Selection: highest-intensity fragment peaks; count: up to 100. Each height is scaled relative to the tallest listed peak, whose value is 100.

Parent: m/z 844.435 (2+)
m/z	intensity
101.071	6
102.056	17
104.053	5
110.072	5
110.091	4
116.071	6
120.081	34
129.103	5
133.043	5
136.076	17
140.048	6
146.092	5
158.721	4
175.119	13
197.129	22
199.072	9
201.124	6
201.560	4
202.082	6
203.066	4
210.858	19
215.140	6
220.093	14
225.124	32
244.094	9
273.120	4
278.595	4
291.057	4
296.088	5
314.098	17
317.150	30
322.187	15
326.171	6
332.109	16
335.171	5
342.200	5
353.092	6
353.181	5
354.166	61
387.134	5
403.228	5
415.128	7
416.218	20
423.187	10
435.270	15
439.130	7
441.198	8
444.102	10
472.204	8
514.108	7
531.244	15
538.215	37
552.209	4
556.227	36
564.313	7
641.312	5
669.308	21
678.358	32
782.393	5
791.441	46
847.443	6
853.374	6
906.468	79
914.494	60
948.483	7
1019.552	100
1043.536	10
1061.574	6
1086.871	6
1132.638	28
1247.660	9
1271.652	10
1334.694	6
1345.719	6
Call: (-17.03)-QIESDILDINEIFR
Confidence: almost certain
Elemental formula: C75H118N18O26
Matched intensity: 65%
Bonds covered: 12 of 13
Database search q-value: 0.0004
Source protein: Syntaxin-7-like (LOC116295920, A0A6P8HWI9)
Residues: 196-209
Residues whose order the peaks leave open: Q1-I2
Fragment assignments:
y1	175.119
y2	322.187
y3	435.270
y4	564.313
y5	678.358
y6	791.441
y7	906.468
y8	1019.552
y9	1132.638
y10	1247.660
y11	1334.694
b2	225.124
b3	354.166
b4	441.198
b5	556.227
b6	669.308
b7	782.393
b4-H2O	423.187
b5-H2O	538.215
a2	197.129
a3	326.171
a6	641.312
int(SD)	203.066
int(NE)	244.094
int(ESD-H2O)	314.098
int(ESD)	332.109
int(DIL)	342.200
int(DINE)	472.204
immonium Q	101.071
immonium E	102.056
immonium F	120.081

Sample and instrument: Source species: Actinia fragacea. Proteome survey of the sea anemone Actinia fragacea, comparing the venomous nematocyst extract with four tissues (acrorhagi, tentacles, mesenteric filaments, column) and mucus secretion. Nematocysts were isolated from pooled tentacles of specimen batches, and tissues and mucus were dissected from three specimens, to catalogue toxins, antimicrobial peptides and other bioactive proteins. The sample: extract: SDT buffer protein extract, trypsin digest. Peptides were generated by digestion with trypsin. Spectra from Q Exactive HF, fragmentation method HCD.